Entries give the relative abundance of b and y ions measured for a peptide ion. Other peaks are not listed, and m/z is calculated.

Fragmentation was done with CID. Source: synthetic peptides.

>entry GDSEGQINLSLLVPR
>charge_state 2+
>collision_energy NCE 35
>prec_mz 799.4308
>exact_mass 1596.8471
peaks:
260.0877 / 1 b3
272.1717 / 57 y2
371.2401 / 49 y3
389.1303 / 1 b4
399.2658 / 1 y7 2+
446.1518 / 1 b5
456.2873 / 1 y8 2+
484.3242 / 22 y4
512.8293 / 1 y9 2+
574.2103 / 5 b6
597.4083 / 15 y5
605.3693 / 1 y11 2+
684.4403 / 32 y6
687.2944 / 17 b7
713.4066 / 7 y13 2+
911.5673 / 45 y8
914.4214 / 16 b9
1001.4534 / 9 b10
1024.6514 / 24 y9
1114.5375 / 9 b11
1152.7100 / 7 y10
1209.7313 / 26 y11
1227.6216 / 47 b12
1326.6899 / 100 b13
1338.7739 / 1 y12
1423.7427 / 2 b14
1425.8060 / 1 y13

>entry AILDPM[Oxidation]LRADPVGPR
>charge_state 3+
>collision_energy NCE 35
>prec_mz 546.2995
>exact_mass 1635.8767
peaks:
175.1190 / 1 y1
185.1284 / 7 b2
263.1608 / 1 y5 2+
272.1717 / 1 y2
298.2125 / 2 b3
320.6743 / 1 y6 2+
329.1932 / 1 y3
356.1928 / 1 y7 2+
413.2395 / 4 b4
428.2616 / 1 y4
434.2434 / 1 y8 2+
463.7600 / 1 b8 2+
490.7854 / 1 y9 2+
499.2786 / 1 b9 2+
510.2922 / 1 b5
525.3143 / 4 y5
556.7921 / 2 b10 2+
564.3032 / 1 y10 2+
605.3184 / 1 b11 2+
612.8295 / 18 y11 2+
640.3413 / 1 y6
657.3276 / 1 b6
670.3430 / 17 y12 2+
683.3634 / 1 b13 2+
711.3784 / 1 y7
726.8850 / 100 y13 2+
731.8898 / 1 b14 2+
770.4117 / 1 b7
783.4271 / 1 y14 2+
997.5499 / 1 b9
1112.5769 / 1 b10

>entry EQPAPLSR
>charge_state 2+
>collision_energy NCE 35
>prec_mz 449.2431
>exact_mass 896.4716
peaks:
175.1190 / 1 y1
236.6475 / 1 y4 2+
258.1085 / 19 b2
262.1510 / 6 y2
272.1661 / 1 y5 2+
320.6925 / 89 y6 2+
355.1612 / 1 b3
375.2350 / 2 y3
426.1983 / 1 b4
472.2878 / 100 y4
523.2511 / 1 b5
543.3250 / 3 y5
636.3351 / 1 b6
640.3777 / 79 y6
723.3672 / 1 b7
768.4363 / 1 y7

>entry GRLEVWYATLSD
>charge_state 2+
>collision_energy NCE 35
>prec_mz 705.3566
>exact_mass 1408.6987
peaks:
214.1299 / 1 b2
221.0768 / 10 y2
327.2139 / 1 b3
334.1609 / 10 y3
435.2086 / 11 y4
452.7374 / 1 b7 2+
456.2565 / 6 b4
488.2560 / 5 b8 2+
506.2457 / 14 y5
538.7798 / 21 b9 2+
555.3250 / 25 b5
595.3218 / 40 b10 2+
638.8379 / 100 b11 2+
669.3090 / 23 y6
676.8459 / 9 y11 2+
741.4042 / 29 b6
855.3883 / 18 y7
904.4676 / 32 b7
954.4567 / 3 y8
975.5047 / 41 b8
1076.5524 / 40 b9
1083.4993 / 1 y9
1189.6365 / 40 b10
1196.5834 / 1 y10
1276.6685 / 1 b11

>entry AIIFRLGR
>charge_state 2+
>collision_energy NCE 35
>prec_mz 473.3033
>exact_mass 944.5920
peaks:
175.1190 / 38 y1
185.1284 / 50 b2
232.1404 / 15 y2
251.1664 / 4 y4 2+
298.2125 / 18 b3
301.1947 / 2 b5 2+
324.7007 / 28 y5 2+
345.2245 / 62 y3
381.2427 / 100 y6 2+
386.2474 / 4 b7 2+
437.7847 / 44 y7 2+
445.2809 / 17 b4
501.3256 / 13 y4
601.3820 / 32 b5
648.3940 / 39 y5
714.4661 / 8 b6
761.4781 / 36 y6
771.4875 / 61 b7
874.5621 / 1 y7

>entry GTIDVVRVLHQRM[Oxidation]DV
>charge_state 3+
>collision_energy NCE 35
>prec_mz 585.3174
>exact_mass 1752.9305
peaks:
233.1132 / 1 y2
272.1605 / 1 b3
332.6578 / 1 y5 2+
371.2163 / 4 b7 2+
380.1486 / 1 y3
387.1874 / 5 b4
401.1872 / 8 y6 2+
420.7505 / 2 b8 2+
477.2926 / 1 b9 2+
486.2558 / 17 b5
507.2635 / 3 y8 2+
536.2497 / 6 y4
585.3140 / 1 y9 2+
585.3243 / 1 b6
609.8513 / 3 b11 2+
634.8483 / 26 y10 2+
664.3083 / 11 y5
684.3824 / 30 y11 2+
687.9019 / 3 b12 2+
741.8959 / 100 y12 2+
761.4196 / 1 b13 2+
798.4379 / 82 y13 2+
801.3672 / 17 y6
818.9330 / 4 b14 2+
840.4938 / 7 b8
914.4512 / 1 y7
953.5778 / 7 b9
1013.5197 / 1 y8
1090.6367 / 1 b10
1169.6207 / 1 y9
1218.6953 / 1 b11

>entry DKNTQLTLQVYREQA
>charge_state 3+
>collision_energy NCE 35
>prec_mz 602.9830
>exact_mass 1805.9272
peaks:
218.1135 / 3 y2
230.1135 / 1 b4 2+
244.1292 / 3 b2
252.1323 / 1 y4 2+
294.1428 / 1 b5 2+
333.6639 / 2 y5 2+
347.1561 / 6 y3
350.6848 / 2 b6 2+
358.1721 / 1 b3
383.1981 / 10 y6 2+
401.2087 / 7 b7 2+
447.2274 / 14 y7 2+
457.7507 / 18 b8 2+
459.2198 / 7 b4
503.2572 / 29 y4
503.7694 / 29 y8 2+
521.7800 / 47 b9 2+
554.2933 / 22 y9 2+
571.3142 / 85 b10 2+
587.2784 / 25 b5
610.8353 / 3 y10 2+
652.8459 / 23 b11 2+
666.3206 / 100 y5
700.3624 / 17 b6
730.8964 / 68 b12 2+
765.3890 / 40 y6
782.4099 / 3 y13 2+
795.4177 / 61 b13 2+
801.4101 / 15 b7
846.4574 / 1 y14 2+
859.4470 / 52 b14 2+
893.4476 / 28 y7
914.4942 / 12 b8
1006.5316 / 4 y8
1042.5527 / 10 b9
1107.5793 / 1 y9
1141.6212 / 2 b10
1220.6633 / 1 y10
1304.6844 / 1 b11

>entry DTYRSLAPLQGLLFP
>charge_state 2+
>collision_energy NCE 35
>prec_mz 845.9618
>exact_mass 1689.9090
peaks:
263.1390 / 2 y2
376.2231 / 1 y3
380.1452 / 1 b3
404.2034 / 1 b7 2+
489.3072 / 1 y4
509.2718 / 1 b9 2+
536.2463 / 1 b4
546.3286 / 1 y5
573.3011 / 1 b10 2+
623.2784 / 1 b5
656.3928 / 1 y12 2+
658.3539 / 5 b12 2+
674.3872 / 1 y6
714.8959 / 17 b13 2+
736.3624 / 3 b6
787.4713 / 2 y7
788.4301 / 100 b14 2+
788.4483 / 100 y14 2+
807.3995 / 21 b7
884.5240 / 15 y8
904.4523 / 1 b8
955.5612 / 3 y9
1017.5364 / 1 b9
1068.6451 / 1 y10
1145.5950 / 2 b10
1155.6772 / 1 y11
1202.6165 / 1 b11
1311.7783 / 1 y12
1315.7004 / 2 b12
1428.7845 / 8 b13
1474.8417 / 1 y13
1575.8529 / 1 b14
1575.8893 / 1 y14

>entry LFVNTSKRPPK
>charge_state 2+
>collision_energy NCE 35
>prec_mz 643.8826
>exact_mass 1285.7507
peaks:
244.1656 / 13 y2
261.1598 / 32 b2
313.2108 / 1 y5 2+
341.2183 / 53 y3
356.7269 / 1 y6 2+
360.2282 / 6 b3
407.2507 / 5 y7 2+
464.2722 / 28 y8 2+
473.7771 / 5 b8 2+
474.2711 / 10 b4
497.3195 / 52 y4
513.8063 / 100 y9 2+
522.3035 / 12 b9 2+
570.8298 / 15 b10 2+
575.3188 / 8 b5
587.3406 / 30 y10 2+
625.4144 / 63 y5
662.3508 / 5 b6
712.4464 / 49 y6
790.4457 / 6 b7
813.4941 / 41 y7
927.5370 / 50 y8
946.5469 / 84 b8
1026.6055 / 28 y9
1043.5996 / 7 b9
1140.6523 / 3 b10

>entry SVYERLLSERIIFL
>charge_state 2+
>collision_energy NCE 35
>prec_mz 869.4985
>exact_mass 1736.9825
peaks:
279.1703 / 7 y2
350.1711 / 2 b3
392.2544 / 1 y3
431.2451 / 1 b7 2+
439.2607 / 1 y7 2+
479.2137 / 2 b4
505.3384 / 1 y4
539.2824 / 1 b9 2+
552.3448 / 2 y9 2+
617.3329 / 60 b10 2+
630.3953 / 100 y10 2+
635.3148 / 22 b5
661.4396 / 48 y5
673.8750 / 18 b11 2+
694.9166 / 11 y11 2+
730.4170 / 37 b12 2+
748.3988 / 8 b6
776.4483 / 11 y12 2+
790.4822 / 42 y6
803.9512 / 63 b13 2+
825.9825 / 9 y13 2+
861.4828 / 20 b7
877.5142 / 20 y7
948.5149 / 9 b8
990.5983 / 24 y8
1077.5575 / 42 b9
1103.6823 / 37 y9
1233.6586 / 1 b10
1259.7834 / 1 y10
1346.7427 / 1 b11
1388.8260 / 1 y11
1459.8268 / 1 b12
1551.8893 / 1 y12
1606.8951 / 1 b13

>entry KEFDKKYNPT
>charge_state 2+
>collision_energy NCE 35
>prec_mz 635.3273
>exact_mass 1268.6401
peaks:
217.1183 / 41 y2
258.1448 / 4 b2
331.1612 / 5 y3
375.7109 / 3 y6 2+
405.2133 / 4 b3
433.2243 / 2 y7 2+
470.2504 / 2 b7 2+
494.2245 / 8 y4
506.7585 / 16 y8 2+
520.2402 / 58 b4
527.2719 / 15 b8 2+
571.2798 / 100 y9 2+
575.7982 / 66 b9 2+
622.3195 / 30 y5
648.3351 / 18 b5
750.4145 / 49 y6
776.4301 / 15 b6
865.4414 / 11 y7
939.4935 / 14 b7
1012.5098 / 38 y8
1053.5364 / 63 b8
1141.5524 / 18 y9

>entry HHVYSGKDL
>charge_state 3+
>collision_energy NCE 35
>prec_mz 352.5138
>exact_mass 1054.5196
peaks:
132.1019 / 2 y1
138.0662 / 1 b2 2+
187.6004 / 5 b3 2+
188.1155 / 1 y3 2+
247.1288 / 4 y2
260.1423 / 13 y5 2+
269.1320 / 35 b4 2+
275.1251 / 37 b2
312.6481 / 15 b5 2+
341.6740 / 22 y6 2+
374.1935 / 57 b3
375.2238 / 14 y3
391.2082 / 6 y7 2+
405.2063 / 5 b7 2+
432.2453 / 20 y4
459.7376 / 1 y8 2+
462.7198 / 16 b8 2+
519.2773 / 100 y5
537.2568 / 7 b4
624.2889 / 1 b5
681.3104 / 1 b6
682.3406 / 8 y6
781.4091 / 1 y7
809.4053 / 1 b7